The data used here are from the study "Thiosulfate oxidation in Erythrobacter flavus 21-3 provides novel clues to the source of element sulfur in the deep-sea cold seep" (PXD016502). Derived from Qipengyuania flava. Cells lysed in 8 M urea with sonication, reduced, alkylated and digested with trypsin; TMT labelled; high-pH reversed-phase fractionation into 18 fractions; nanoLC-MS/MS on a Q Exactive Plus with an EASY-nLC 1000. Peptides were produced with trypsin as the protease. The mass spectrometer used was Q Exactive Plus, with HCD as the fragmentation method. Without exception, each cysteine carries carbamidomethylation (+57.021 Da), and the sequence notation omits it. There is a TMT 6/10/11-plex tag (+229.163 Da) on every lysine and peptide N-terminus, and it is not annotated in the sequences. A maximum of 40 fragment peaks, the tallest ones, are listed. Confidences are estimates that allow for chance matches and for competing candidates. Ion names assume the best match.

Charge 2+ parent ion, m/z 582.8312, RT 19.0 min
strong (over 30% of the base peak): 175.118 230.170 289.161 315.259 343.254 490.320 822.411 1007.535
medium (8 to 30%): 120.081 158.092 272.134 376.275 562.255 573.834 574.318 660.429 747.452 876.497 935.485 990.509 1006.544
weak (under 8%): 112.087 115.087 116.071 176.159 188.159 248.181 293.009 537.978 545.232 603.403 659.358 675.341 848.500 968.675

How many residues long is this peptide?
A total of 8 residues.

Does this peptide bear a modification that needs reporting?
Modifications to report: none.

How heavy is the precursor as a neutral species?
With 1.00728 as the proton mass, (m/z − 1.00728) × 2 = 1163.648 Da.

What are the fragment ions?
y1 +R (175.118) | y2 +N (289.161) | y5 +GSE (562.255) | y6 +I (675.341) | y7 +F (822.411) | b1 +I (343.254) | b2 +F (490.320) | b3 +I (603.403) | b4 +G (660.429) | b5 +S (747.452) | b6 +E (876.497) | y1-NH3 (158.092) | y2-NH3 (272.134) | y5-NH3 (545.232) | a1 (315.259) | a6 (848.500) | p-H2O++ (573.834) | p-NH3++ (574.318) | imm. R-NH3 (112.087) | imm. F (120.081) | tag ion (230.170)

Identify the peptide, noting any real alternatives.
IFIGSENR, high, 99%